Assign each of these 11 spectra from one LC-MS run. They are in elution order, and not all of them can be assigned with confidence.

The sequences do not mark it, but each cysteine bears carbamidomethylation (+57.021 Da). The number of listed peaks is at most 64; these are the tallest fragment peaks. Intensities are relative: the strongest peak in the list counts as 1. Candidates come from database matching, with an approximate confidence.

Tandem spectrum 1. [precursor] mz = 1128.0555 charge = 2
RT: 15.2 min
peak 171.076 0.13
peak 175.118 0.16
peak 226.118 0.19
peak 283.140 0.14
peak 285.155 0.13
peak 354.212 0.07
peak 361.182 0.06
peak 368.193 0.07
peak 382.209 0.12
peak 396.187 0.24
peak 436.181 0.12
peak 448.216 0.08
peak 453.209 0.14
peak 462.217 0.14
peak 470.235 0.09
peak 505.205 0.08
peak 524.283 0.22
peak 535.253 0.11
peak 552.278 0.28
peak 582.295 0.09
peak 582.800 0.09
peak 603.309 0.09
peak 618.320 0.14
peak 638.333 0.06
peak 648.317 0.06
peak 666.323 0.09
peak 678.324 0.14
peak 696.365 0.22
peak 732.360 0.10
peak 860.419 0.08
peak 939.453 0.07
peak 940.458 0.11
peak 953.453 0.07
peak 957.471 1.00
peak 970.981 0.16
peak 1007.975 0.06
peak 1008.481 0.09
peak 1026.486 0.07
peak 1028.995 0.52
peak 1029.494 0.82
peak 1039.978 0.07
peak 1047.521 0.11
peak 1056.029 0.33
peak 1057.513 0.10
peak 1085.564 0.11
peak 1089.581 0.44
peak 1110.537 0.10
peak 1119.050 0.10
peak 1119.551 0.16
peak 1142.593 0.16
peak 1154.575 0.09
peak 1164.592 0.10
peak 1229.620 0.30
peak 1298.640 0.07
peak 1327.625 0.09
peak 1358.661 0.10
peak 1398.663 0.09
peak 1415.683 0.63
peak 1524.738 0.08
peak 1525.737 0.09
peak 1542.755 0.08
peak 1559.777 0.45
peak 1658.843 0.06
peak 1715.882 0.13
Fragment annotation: nothing assigned
Likeliest peptide: no confident match
Measured neutral mass: 2254.096 Da

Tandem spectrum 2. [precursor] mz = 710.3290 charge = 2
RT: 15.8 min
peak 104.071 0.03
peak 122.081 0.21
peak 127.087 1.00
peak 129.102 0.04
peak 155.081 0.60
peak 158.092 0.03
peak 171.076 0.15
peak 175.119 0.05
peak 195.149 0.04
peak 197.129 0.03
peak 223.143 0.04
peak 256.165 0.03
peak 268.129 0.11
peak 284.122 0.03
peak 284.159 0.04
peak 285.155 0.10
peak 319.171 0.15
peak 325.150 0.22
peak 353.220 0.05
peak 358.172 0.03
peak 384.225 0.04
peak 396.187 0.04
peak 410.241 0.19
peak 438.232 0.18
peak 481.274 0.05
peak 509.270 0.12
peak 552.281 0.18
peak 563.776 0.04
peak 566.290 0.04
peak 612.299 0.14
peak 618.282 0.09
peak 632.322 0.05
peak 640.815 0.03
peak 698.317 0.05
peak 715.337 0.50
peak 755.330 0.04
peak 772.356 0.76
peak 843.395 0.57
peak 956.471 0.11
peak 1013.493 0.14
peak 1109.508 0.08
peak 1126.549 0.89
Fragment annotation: nothing assigned
Likeliest peptide: not identified
Measured neutral mass: 1418.643 Da

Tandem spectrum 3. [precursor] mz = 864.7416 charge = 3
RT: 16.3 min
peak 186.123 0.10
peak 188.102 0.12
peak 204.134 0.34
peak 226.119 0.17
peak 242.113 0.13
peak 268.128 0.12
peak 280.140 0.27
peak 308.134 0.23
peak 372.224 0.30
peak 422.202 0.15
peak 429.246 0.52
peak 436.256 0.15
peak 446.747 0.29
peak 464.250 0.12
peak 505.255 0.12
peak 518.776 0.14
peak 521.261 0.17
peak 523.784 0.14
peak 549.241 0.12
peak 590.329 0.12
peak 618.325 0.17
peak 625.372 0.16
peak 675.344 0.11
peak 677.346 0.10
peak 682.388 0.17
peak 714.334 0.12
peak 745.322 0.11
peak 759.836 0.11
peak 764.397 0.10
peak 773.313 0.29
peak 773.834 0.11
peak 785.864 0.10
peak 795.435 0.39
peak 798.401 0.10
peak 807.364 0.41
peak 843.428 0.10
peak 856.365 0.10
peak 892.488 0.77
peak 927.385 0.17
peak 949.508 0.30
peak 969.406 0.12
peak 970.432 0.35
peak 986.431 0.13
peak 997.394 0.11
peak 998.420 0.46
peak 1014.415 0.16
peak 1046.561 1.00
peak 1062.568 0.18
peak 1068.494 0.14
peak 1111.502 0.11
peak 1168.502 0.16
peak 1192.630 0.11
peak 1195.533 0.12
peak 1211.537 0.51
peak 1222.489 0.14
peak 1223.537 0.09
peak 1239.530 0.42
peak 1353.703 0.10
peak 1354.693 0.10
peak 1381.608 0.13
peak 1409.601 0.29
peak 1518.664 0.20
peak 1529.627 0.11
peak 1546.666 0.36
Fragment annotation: y12 = 1046.561, y10 = 892.488, y5 = 429.246, a14 = 1211.537, b11 = 998.420, b14 = 1239.530, y9 = 795.435, b17 = 1546.666, a11 = 970.432, y2 = 204.134, y4 = 372.224, y11 = 949.508, b8 = 773.313, b16 = 1409.601, y10 2+ = 446.747, internal-P[Oxidation]GH = 308.134, a17 = 1518.664, internal-PGA = 226.119, y8 = 682.388, b10 = 927.385, b13 = 1168.502, y7 = 625.372, internal-PGPP[Oxidation]G = 422.202, y12 2+ = 523.784, a16 = 1381.608, internal-GSP = 242.113, internal-PP[Oxidation]GPV = 464.250, internal-GPP[Oxidation] = 268.128, internal-P[Oxidation]GAP[Oxidation]GH = 549.241, a8 = 745.322, b17-NH3 = 1529.627, b17 2+ = 773.834, y2-H2O = 186.123, y15 = 1353.703, y15 2+ = 677.346
Likeliest peptide: GDRGENGSPGAP[Oxidation]GAP[Oxidation]GHPGPP[Oxidation]GPVGPAGK (confidence 55%); or GDRGENGSP[Oxidation]GAPGAP[Oxidation]GHPGPP[Oxidation]GPVGPAGK (confidence 15%)
Measured neutral mass: 2591.203 Da

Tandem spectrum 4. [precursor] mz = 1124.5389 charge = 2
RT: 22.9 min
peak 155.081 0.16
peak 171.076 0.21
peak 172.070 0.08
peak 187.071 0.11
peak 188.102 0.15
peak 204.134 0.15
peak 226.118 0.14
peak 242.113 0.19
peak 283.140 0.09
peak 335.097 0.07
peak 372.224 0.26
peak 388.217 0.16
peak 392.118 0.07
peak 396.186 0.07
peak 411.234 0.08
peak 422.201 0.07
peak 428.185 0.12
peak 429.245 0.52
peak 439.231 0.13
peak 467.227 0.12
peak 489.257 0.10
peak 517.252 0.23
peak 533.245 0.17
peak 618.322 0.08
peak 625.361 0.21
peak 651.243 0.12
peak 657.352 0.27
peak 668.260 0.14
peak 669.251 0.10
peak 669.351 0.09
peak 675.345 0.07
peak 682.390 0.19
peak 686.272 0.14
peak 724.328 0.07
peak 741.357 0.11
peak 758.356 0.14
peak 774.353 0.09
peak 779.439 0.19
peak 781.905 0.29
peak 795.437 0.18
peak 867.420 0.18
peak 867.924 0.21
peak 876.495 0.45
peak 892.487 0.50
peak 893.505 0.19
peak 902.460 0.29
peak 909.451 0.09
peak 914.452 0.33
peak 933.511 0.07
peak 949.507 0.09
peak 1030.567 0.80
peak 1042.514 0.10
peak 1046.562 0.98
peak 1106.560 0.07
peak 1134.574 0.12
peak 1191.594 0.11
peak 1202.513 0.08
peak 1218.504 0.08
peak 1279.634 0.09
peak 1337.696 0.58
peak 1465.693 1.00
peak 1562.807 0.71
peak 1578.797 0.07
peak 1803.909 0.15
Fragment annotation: y12 = 1046.562, y18 = 1562.807, y15 = 1337.696, y5 = 429.245, y10 = 892.487, y18 2+ = 781.905, y21 2+ = 902.460, y4 = 372.224, internal-PGAPGH = 517.252, y7 = 625.361, internal-P[Oxidation]G = 171.076, internal-P[Oxidation]GA = 242.113, y8 = 682.390, y9 = 795.437, internal-PG = 155.081, y2 = 204.134, y21 = 1803.909, internal-GAP = 226.118, b8-H2O = 668.260, b8 = 686.272, internal-P[Oxidation]GAPGA = 467.227, b2 = 187.071, b8-NH3 = 669.251, y15 2+ = 669.351, y11 = 949.507, internal-GAPG = 283.140, b14 = 1202.513, internal-NG = 172.070, internal-P[Oxidation]GAPG = 396.186, internal-PGPP[Oxidation]G = 422.201
Likeliest peptide: GENGSP[Oxidation]GAPGAPGHPGPP[Oxidation]GPVGPAGK (confidence 30%); or GENGSP[Oxidation]GAPGAPGHP[Oxidation]GPPGPVGPAGK (confidence 25%); or GENGSP[Oxidation]GAPGAP[Oxidation]GHPGPPGPVGPAGK (confidence 15%)
Measured neutral mass: 2247.063 Da

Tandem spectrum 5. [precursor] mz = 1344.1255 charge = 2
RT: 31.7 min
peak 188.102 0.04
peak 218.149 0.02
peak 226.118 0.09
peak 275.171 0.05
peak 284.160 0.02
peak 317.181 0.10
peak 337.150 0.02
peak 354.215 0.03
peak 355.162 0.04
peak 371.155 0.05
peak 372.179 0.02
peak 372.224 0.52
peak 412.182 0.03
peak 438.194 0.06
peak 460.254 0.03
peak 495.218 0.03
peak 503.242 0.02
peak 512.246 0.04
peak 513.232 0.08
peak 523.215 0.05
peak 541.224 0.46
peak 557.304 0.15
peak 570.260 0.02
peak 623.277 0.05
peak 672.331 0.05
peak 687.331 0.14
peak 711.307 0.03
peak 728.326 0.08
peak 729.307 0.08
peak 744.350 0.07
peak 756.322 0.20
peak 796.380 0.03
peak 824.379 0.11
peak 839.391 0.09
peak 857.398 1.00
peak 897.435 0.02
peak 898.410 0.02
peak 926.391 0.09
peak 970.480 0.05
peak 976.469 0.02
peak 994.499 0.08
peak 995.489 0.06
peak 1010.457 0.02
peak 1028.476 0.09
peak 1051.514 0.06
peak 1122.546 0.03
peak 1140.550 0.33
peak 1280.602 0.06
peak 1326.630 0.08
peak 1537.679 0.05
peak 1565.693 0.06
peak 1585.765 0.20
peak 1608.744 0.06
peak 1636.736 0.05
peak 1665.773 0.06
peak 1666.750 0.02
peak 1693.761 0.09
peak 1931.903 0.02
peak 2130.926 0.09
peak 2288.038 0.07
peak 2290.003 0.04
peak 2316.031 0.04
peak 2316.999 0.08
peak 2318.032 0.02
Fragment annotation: y4 = 372.224, b8 = 756.322, y6 = 557.304, y19-NH3 2+ = 824.379, b24 = 2130.926, b19 = 1693.761, b10 = 926.391, internal-GPA = 226.118, a8 = 728.326, y15 = 1326.630, y11 = 994.499, a26 = 2288.038, a18 = 1608.744, b17 = 1565.693, internal-P[Oxidation]GPP[Oxidation]G = 438.194, y12 = 1051.514, y3 = 275.171, y7 = 672.331, b18 = 1636.736, b26 = 2316.031, internal-PPGADG = 495.218, y4-H2O = 354.215, y13 = 1122.546, y11-H2O = 976.469, y2 = 218.149, b6 = 570.260, y10 = 897.435, y22 = 1931.903
Likeliest peptide: GAP[Oxidation]GDRGEP[Oxidation]GPP[Oxidation]GPAGFAGPPGADGQPGAK (confidence 35%)
Measured neutral mass: 2686.236 Da

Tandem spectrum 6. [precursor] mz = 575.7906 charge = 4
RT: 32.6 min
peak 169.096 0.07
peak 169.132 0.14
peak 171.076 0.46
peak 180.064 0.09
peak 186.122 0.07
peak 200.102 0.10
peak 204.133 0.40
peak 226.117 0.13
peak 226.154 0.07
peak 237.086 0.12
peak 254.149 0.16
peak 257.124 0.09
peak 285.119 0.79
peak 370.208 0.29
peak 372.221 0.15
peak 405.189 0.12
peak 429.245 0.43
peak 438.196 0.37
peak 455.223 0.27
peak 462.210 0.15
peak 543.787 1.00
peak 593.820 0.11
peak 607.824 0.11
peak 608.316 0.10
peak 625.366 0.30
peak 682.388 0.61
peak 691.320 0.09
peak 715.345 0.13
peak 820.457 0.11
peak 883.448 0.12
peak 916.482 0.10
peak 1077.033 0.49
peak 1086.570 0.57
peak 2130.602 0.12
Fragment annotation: nothing assigned
Likeliest peptide: no peptide assigned
Measured neutral mass: 2299.133 Da

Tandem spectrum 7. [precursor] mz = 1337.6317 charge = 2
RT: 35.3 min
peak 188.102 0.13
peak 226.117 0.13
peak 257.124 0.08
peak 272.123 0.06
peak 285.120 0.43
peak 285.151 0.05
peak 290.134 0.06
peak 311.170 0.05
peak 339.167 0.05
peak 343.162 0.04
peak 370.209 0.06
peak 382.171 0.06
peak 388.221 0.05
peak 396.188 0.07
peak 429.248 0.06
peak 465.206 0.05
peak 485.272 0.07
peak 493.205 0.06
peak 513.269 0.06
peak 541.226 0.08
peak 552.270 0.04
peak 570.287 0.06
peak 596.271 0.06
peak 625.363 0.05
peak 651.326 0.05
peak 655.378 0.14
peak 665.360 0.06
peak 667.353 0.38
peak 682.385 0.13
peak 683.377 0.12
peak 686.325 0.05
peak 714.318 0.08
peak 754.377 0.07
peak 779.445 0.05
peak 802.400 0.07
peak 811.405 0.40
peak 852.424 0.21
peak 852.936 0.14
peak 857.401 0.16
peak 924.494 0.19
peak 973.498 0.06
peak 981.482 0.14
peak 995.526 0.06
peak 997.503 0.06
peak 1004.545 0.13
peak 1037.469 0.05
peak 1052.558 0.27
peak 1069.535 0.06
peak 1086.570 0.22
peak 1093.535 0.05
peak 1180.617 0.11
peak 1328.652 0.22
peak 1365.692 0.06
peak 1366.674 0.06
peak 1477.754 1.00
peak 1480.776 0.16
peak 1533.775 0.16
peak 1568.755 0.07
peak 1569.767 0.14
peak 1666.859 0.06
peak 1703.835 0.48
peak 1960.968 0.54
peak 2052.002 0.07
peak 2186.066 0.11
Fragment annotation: y22 = 1960.968, y19 = 1703.835, internal-P[Oxidation]GN = 285.120, y9 = 811.405, y7 = 667.353, y12 = 1052.558, precursor-H2O 2+ = 1328.652, y19 2+ = 852.424, y10 = 924.494, y17 = 1533.775, internal-PGA = 226.117, y13 = 1180.617, y25 = 2186.066, internal-AGQ = 257.124, b8 = 714.318, internal-PGAP[Oxidation]G = 396.188, y8 = 754.377, y11 = 995.526, internal-QGAI = 370.209, y15 = 1365.692, internal-P[Oxidation]GNP = 382.171, y25 2+ = 1093.535, internal-PGAP[Oxidation] = 339.167, a8 = 686.325
Likeliest peptide: GFP[Oxidation]GNPGAP[Oxidation]GSP[Oxidation]GPAGQQGAIGSP[Oxidation]GPAGPR (confidence 25%); or GFP[Oxidation]GNPGAP[Oxidation]GSP[Oxidation]GPAGQQGAIGSPGP[Oxidation]AGPR (confidence 5%); or GFP[Oxidation]GNPGAP[Oxidation]GSP[Oxidation]GPAGQQGAIGSPGPAGP[Oxidation]R (confidence 5%)
Measured neutral mass: 2673.249 Da

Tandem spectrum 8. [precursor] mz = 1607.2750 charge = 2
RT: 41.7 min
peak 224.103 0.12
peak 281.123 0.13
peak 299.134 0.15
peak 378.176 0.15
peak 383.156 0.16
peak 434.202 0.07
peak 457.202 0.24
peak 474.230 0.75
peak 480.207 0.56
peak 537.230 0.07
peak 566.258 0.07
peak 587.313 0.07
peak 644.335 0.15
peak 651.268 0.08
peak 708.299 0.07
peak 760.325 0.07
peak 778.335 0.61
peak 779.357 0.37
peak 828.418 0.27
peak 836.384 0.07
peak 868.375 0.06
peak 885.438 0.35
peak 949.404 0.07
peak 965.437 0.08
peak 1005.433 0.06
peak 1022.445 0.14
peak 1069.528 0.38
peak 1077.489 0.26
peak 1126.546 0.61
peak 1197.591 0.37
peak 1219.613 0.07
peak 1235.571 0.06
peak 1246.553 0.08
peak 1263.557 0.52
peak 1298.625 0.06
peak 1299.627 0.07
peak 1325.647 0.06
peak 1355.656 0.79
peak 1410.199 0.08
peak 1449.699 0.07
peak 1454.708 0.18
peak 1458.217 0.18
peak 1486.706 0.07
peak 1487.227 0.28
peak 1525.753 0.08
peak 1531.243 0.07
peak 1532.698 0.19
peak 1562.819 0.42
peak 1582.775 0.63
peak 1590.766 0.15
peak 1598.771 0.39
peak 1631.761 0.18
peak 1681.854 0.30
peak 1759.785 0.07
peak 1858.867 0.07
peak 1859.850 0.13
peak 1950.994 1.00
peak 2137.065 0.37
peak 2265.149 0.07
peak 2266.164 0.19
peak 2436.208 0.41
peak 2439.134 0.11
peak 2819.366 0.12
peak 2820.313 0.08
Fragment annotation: y22 = 1950.994, y15 = 1355.656, y4 = 474.230, y18 = 1582.775, b9 = 778.335, y12 = 1126.546, internal-PP[Oxidation]GPD = 480.207, b14 = 1263.557, y27 = 2436.208, precursor-NH3 2+ = 1598.771, y11 = 1069.528, y13 = 1197.591, y24 = 2137.065, y9 = 885.438, y19 = 1681.854, y8 = 828.418, b12 = 1077.489, y4-NH3 = 457.202, y25 M+1 = 2266.164, b17 = 1532.698, y32 2+ = 1458.217, y16 = 1454.708, b18 = 1631.761, internal-P[Oxidation]GPD = 383.156, b5-H2O = 378.176, y6 = 644.335, b4 = 299.134, b4-H2O = 281.123, b3-H2O = 224.103, y17 = 1525.753, y25 = 2265.149, b19-NH3 2+ = 836.384, b7 = 566.258, b21 = 1858.867, b9-H2O = 760.325, internal-PP[Oxidation]GPDG = 537.230, y14 M+1 = 1299.627, y32-NH3 2+ = 1449.699, b11 = 949.404, y5 = 587.313, y33 2+ = 1486.706, a14 = 1235.571, y14 = 1298.625
Likeliest peptide: GPSGPP[Oxidation]GPDGNKGEP[Oxidation]GVVGAVGTAGPSGPSGLP[Oxidation]GER (confidence 75%)
Measured neutral mass: 3212.535 Da

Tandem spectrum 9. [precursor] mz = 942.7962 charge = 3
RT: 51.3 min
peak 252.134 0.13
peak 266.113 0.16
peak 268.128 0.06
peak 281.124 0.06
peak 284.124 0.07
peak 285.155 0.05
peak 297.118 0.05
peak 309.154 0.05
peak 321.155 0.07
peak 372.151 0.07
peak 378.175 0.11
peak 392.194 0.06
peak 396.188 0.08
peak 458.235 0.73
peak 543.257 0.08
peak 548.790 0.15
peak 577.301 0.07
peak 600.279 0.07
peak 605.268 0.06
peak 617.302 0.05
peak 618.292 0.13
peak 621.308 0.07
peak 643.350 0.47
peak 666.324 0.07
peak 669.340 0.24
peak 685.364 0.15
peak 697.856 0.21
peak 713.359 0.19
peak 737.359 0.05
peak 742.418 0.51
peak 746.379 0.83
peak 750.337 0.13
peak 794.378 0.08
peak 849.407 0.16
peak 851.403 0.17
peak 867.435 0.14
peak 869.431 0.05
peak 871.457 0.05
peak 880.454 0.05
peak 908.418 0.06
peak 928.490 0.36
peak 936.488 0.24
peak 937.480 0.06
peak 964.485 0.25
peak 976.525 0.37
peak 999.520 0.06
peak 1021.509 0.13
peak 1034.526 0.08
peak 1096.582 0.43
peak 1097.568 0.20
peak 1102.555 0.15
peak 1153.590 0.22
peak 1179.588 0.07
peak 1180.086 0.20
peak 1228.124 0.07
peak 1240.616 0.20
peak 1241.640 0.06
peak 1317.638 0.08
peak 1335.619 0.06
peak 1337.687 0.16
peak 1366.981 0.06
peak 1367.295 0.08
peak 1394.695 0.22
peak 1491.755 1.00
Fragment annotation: y16 = 1491.755, y16 2+ = 746.379, y4 = 458.235, y7 = 742.418, y6 = 643.350, y11 = 1096.582, y9 = 928.490, y14 2+ = 669.340, y15 = 1394.695, y12 = 1153.590, y15 2+ = 697.856, y13 = 1240.616, y25 2+ M+1 = 1180.086, internal-PGE-H2O = 266.113, y14 = 1337.687, y23 2+ = 1102.555, y11 2+ = 548.790, internal-GPP = 252.134, internal-PGPSG = 396.188, internal-PP[Oxidation]GFQ = 543.257, b14-H2O = 1317.638, b4 = 372.151, y12 2+ = 577.301, internal-PP[Oxidation]GFQG = 600.279, y25 2+ = 1179.588, y26 2+ = 1228.124, internal-PGE = 284.124, internal-GPP[Oxidation] = 268.128, y10 = 999.520, b14 = 1335.619, b7-H2O = 605.268, y5-NH3 2+ = 285.155, internal-GPPG = 309.154, y8 = 871.457, b3-H2O = 297.118
Likeliest peptide: GEQGPPGPP[Oxidation]GFQGLPGPSGPAGEVGKPGER (confidence 70%)
Measured neutral mass: 2825.367 Da

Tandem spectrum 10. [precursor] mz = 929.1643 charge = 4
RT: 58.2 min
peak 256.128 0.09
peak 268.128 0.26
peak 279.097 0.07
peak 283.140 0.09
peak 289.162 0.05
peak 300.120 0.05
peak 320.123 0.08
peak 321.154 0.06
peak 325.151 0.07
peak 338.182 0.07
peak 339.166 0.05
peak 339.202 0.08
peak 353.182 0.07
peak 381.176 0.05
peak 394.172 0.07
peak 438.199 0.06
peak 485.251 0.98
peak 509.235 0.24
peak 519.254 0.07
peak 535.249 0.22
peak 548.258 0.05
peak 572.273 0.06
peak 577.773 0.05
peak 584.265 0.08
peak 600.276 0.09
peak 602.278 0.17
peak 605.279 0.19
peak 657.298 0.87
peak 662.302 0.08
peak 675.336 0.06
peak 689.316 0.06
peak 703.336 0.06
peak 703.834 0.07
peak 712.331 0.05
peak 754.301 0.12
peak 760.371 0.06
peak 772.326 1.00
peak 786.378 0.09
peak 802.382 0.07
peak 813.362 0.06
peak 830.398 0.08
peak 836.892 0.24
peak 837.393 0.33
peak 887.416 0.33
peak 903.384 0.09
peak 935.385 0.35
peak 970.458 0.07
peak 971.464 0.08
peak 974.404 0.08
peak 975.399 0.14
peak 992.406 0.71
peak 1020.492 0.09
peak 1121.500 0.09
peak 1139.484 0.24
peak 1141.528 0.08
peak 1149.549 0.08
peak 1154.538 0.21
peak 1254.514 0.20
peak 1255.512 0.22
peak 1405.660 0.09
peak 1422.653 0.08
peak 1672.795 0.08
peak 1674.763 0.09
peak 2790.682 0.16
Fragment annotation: y6 = 772.326, y3 = 485.251, y5 = 657.298, y8 = 992.406, y7 = 935.385, b19 2+ M+1 = 837.393, b10 = 887.416, internal-GPP[Oxidation] = 268.128, b19 2+ = 836.892, y9 = 1139.484, y10 M+1 = 1255.512, internal-P[Oxidation]GPPGP[Oxidation] = 535.249, b13 = 1154.538, y10 = 1254.514, b6 = 605.279, y8-NH3 = 975.399, b16 = 1405.660, y4 = 600.276, b3 = 283.140, b7 = 662.302, y8-H2O = 974.404, b9 = 830.398, b19 = 1672.795, internal-DFG = 320.123, b22 2+ = 970.458, y2 = 338.182, internal-PP[Oxidation]GPPG = 519.254, b16 2+ M+1 = 703.834, internal-GPP[Oxidation]G = 325.151, internal-YD = 279.097, b9-NH3 = 813.362, b16 2+ = 703.336, y2-NH3 = 321.154, b13 2+ = 577.773, internal-AGPP[Oxidation] = 339.166, internal-PQGHQ = 548.258, internal-P[Oxidation]PGP[Oxidation] = 381.176
Likeliest peptide: GPQGHQGPAGPP[Oxidation]GPPGP[Oxidation]PGP[Oxidation]PGVSGGGYDFGYDGDFYR (confidence 10%); or GPQGHQGPAGP[Oxidation]PGPPGPP[Oxidation]GP[Oxidation]PGVSGGGYDFGYDGDFYR (confidence 10%); or GPQGHQGPAGP[Oxidation]PGPPGP[Oxidation]PGPP[Oxidation]GVSGGGYDFGYDGDFYR (confidence 10%)
Measured neutral mass: 3712.628 Da

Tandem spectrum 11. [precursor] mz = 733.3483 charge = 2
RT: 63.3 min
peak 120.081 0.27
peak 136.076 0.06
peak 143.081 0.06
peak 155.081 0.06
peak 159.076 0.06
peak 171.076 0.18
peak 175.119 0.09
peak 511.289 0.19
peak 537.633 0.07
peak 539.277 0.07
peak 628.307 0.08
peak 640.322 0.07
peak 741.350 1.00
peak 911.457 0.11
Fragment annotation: nothing assigned
Likeliest peptide: unidentified
Measured neutral mass: 1464.682 Da

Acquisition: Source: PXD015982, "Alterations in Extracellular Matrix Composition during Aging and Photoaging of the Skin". Organism of origin: Homo sapiens. Experimental condition: material: skin, inner arm (sun-protected); extract: insoluble ECM fraction (CNBr digest). The digesting enzyme was trypsin. These spectra were measured on LTQ Orbitrap Velos.